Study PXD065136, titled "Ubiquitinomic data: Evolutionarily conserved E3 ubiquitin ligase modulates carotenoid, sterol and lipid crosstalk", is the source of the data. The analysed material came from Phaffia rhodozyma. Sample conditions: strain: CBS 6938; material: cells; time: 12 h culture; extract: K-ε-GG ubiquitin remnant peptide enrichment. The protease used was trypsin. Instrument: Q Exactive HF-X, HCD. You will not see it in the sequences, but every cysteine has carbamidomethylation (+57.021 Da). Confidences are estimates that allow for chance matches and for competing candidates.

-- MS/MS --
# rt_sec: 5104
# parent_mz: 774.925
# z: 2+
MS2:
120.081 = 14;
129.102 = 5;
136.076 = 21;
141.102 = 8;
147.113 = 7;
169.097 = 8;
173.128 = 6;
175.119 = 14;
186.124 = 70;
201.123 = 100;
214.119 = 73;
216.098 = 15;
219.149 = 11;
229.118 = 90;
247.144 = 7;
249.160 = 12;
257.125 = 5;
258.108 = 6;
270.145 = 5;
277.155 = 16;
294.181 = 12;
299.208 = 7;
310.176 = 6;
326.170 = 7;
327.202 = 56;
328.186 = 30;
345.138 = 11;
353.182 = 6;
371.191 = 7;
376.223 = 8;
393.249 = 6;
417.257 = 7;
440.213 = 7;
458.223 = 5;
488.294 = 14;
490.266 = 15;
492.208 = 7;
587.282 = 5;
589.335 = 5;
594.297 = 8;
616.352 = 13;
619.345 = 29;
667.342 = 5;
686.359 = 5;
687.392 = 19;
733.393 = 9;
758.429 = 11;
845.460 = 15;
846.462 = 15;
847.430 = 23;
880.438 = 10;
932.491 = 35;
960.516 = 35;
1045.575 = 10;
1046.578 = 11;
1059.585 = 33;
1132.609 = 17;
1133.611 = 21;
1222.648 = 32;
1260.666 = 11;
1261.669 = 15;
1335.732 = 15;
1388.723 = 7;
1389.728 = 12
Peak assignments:
147.113: y1 +K
294.181: y2 +F
393.249: y3 +V
619.345: y5 +PE
733.393: y6 +N
847.430: y7 +N
960.516: y8 +I
1059.585: y9 +V
1222.648: y10 +Y
1335.732: y11 +L
214.119: b2 +NV
327.202: b3 +L
490.266: b4 +Y
589.335: b5 +V
129.102: y1-18
277.155: y2-17
376.223: y3-17
310.176: b3-17
186.124: a2
299.208: a3
201.123: int(EV-28)
219.149: int(VF-28)
229.118: int(EV)
247.144: int(VF)
326.170: int(PEV)
440.213: int(NPEV)
120.081: imm(F)
136.076: imm(Y)
Sequence: NVLYVINNPEVFK 99%
PTMs: none
Chemical formula: C73H113N17O20
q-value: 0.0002
From protein: Nascent polypeptide-associated complex subunit alpha (A0A0F7SJD4)
Neutral mass: 1547.835 Da
Order taken from the database: N1-V2, P9-E10